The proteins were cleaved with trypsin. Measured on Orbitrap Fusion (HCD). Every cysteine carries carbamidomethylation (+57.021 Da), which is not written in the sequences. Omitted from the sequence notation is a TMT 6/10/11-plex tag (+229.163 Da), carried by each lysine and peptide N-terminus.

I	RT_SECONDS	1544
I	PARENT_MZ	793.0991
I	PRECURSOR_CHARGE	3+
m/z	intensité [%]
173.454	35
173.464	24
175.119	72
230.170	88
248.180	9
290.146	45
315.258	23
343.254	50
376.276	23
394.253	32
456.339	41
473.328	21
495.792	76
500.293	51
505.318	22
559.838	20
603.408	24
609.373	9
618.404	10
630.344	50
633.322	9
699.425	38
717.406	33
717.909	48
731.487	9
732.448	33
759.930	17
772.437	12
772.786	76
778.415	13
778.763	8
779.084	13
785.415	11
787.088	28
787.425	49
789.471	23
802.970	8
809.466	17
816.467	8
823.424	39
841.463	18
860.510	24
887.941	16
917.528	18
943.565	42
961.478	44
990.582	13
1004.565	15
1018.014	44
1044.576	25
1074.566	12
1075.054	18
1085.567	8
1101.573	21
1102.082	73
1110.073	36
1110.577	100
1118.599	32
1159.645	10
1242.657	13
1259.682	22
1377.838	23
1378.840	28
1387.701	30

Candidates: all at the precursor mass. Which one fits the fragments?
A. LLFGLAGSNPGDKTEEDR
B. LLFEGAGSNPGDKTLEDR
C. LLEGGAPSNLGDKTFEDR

Option: B; peptide: LLFEGAGSNPGDKTLEDR. Per candidate, the matched b and y ions number 10 for A, 23 for B and 9 for C.

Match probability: 99%
Identified fragments: 175.119: y1+ +R, 290.146: y2+ +D, 633.322: y5+ +TLE, 990.582: y6+ +K, 495.792: y6++, 1259.682: y9+ +PGD, 630.344: y9++, 823.424: y14++, 887.941: y15++ +E, 961.478: y16++ +F, 1018.014: y17++ +L, 343.254: b1+ +L, 456.339: b2+ +L, 603.408: b3+ +F, 732.448: b4+ +E, 789.471: b5+ +G, 860.510: b6+ +A, 917.528: b7+ +G, 1004.565: b8+ +S, 1118.599: b9+ +N, 1387.701: b12+ +PGD, 1044.576: b16++, 1102.082: b17++ +D, 1242.657: y9-NH3+, 1101.573: b9-NH3+, 315.258: a1+, 787.088: prec-H2O+++, 787.425: prec-NH3+++, 230.170: intact tag